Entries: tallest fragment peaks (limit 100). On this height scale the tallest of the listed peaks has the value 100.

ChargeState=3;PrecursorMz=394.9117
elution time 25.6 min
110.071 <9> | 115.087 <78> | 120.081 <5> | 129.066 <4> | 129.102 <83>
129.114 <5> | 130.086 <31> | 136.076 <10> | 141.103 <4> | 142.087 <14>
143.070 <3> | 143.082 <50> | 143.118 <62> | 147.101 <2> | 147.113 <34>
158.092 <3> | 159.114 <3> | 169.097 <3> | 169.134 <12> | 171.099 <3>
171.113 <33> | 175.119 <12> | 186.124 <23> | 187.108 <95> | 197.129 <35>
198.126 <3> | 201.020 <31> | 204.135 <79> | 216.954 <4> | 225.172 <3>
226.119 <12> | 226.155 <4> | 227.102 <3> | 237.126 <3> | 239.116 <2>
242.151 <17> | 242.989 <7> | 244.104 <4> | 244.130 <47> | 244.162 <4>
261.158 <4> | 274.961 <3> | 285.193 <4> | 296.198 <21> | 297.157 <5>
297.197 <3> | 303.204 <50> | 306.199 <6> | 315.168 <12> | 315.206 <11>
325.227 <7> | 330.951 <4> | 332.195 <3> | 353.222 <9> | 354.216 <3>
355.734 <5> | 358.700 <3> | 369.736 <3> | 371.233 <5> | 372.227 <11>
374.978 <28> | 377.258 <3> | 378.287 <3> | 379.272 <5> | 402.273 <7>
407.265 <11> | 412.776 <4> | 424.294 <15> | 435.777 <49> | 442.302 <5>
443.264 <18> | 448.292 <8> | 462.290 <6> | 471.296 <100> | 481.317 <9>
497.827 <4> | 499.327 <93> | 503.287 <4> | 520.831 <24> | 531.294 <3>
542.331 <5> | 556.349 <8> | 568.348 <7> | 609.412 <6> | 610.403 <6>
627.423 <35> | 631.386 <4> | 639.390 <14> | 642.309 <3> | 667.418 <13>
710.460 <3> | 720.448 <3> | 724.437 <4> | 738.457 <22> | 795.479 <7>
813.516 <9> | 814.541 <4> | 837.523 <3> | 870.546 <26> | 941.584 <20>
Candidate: AAVAGK[Carboxymethyl]KPVVGK [0.75]
Peak labels: a2 = 115.09 | internal AG = 129.07 | y1-H2O = 129.10 | y1-NH3 = 130.09 | b2 = 143.08 | internal AV-CO = 143.12 | y1 = 147.11 | internal PV-CO = 169.13 | internal AV = 171.11 | y2-H2O = 186.12 | y2-NH3 = 187.11 | internal PV = 197.13 | y2 = 204.14 | internal KP = 226.16 | b3 = 242.15 | internal GK[Carboxymethyl] = 244.13 | y3-H2O = 285.19 | internal PVV = 296.20 | y3 = 303.20 | internal AGK[Carboxymethyl] = 315.17 | internal K[Carboxymethyl]K = 315.21 | internal KPV = 325.23 | internal PVVG = 353.22 | y11³⁺ = 371.23 | internal GK[Carboxymethyl]K = 372.23 | y4 = 402.27 | y7²⁺ = 407.27 | internal KPVV = 424.29 | y8²⁺ = 435.78 | internal AGK[Carboxymethyl]K = 443.26 | y9²⁺ = 471.30 | y5 = 499.33 | y10²⁺ = 520.83 | y11²⁺ = 556.35 | y6-NH3 = 610.40 | y6 = 627.42 | y7 = 813.52 | y8 = 870.55 | y9 = 941.58

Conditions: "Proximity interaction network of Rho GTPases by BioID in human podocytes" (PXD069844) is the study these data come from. Sample source (organism): Homo sapiens. Sample details: material: immortalized podocytes, streptavidin pulldown; treatment: BioID bait Cdc42; genotype: wild type. Peptides were produced with trypsin as the protease. The measurements were made on Orbitrap Fusion.